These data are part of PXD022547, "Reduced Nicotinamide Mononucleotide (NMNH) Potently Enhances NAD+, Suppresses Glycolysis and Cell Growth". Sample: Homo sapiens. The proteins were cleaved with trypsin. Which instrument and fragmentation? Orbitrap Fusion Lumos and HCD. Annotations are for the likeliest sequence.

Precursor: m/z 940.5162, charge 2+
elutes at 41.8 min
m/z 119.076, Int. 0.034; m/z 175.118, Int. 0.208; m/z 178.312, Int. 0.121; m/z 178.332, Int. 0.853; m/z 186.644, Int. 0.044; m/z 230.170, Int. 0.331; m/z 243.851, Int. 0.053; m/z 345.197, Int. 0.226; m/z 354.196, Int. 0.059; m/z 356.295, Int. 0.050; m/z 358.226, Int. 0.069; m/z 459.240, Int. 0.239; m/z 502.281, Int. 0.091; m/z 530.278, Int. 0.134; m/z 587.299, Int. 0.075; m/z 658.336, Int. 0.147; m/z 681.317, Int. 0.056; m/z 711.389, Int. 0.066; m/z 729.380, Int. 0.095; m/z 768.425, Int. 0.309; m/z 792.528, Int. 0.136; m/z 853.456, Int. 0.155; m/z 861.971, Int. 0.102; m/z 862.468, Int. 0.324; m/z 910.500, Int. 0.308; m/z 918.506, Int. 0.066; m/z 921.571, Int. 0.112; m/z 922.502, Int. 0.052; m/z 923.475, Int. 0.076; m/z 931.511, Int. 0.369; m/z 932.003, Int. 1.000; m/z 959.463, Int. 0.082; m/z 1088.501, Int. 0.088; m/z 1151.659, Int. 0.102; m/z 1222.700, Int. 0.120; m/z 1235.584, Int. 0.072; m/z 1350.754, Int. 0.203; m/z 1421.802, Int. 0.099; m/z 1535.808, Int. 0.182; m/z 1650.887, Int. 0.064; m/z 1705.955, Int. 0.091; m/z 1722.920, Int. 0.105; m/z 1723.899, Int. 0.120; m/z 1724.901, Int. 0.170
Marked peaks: y1 175.118 | whole tag 230.170 | b1 345.197 | b2 459.240 | a3 502.281 | b3 530.278 | b4 587.299 | b5 658.336 | b6 729.380 | y12^2+ 768.425 | y4 792.528 | b12^2+ 853.456 | y5 921.571 | p-H2O^2+ 931.511 | p-NH3^2+ 932.003 | b8 959.463 | b9 1088.501 | y7 1151.659 | y8 1222.700 | b10 1235.584 | y10 1350.754 | y11 1421.802
Best hit: [TMT6plex]-DNAGAATEEFIK[TMT6plex]R, confident, 99%
PTMs: a TMT 6/10/11-plex tag on the N-terminus and a TMT 6/10/11-plex tag on K12
Molecular formula: C76[13C]8H136N20[15N]2O26
Calculated monoisotopic mass: 1879.0205 Da
Bond coverage: 10 of 12
Source protein: Fructose-bisphosphate aldolase C (ALDOC, P09972)
Location: 319-331
Organism: Homo sapiens
Precursor neutral mass: 1879.018 Da
Residues whose order the peaks leave open: T7-E8, I11-K12